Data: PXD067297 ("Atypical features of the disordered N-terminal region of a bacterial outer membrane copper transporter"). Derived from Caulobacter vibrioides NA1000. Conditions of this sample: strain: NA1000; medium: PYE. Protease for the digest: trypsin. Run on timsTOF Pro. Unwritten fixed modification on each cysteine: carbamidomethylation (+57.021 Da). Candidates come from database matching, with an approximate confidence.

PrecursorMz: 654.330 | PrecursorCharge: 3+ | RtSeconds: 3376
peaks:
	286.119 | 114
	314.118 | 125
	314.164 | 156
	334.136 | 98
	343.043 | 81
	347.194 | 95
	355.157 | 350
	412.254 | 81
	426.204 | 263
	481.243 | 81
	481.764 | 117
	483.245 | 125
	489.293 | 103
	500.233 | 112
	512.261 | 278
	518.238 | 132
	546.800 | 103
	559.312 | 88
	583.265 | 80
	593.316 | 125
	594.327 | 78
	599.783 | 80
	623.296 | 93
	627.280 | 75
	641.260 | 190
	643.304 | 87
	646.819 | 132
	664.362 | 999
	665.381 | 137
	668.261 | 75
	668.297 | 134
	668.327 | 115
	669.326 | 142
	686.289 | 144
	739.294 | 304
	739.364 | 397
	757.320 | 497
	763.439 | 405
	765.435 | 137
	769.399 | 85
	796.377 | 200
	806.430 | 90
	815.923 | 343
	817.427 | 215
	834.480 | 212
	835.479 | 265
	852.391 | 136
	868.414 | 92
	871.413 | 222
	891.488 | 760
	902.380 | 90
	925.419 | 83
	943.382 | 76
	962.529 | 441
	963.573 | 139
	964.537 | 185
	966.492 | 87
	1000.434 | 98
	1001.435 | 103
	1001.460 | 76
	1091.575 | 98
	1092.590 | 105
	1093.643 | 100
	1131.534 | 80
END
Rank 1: EMAPQEAIEAGAVALFGEK - fairly high, 90%
Mods: none | Chemical formula: C86H137N21O29S | Calculated monoisotopic mass: 1959.9612 Da | Share of listed intensity explained: 41% | Bonds covered: 8 of 18 | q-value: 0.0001 | From protein: Alanine--tRNA ligase (alaS, Q9A5C1) | Position in protein: 629-647 | Taxon: Caulobacter vibrioides | Order not fixed by the main ion series: E1-E6, A14-K19
Fragment matches: b3-H2O = 314.118, y10++ = 481.764, y12-NH3++ = 594.327, y6 = 664.362, b6-H2O = 668.261, PQEAIE internal = 668.327, b6 = 686.289, b7-H2O = 739.294, b7 = 757.320, y7 = 763.439, y16-H2O++ = 806.430, y8 = 834.480, b8-H2O = 852.391, y9 = 891.488, y10 = 962.529, y11 = 1091.575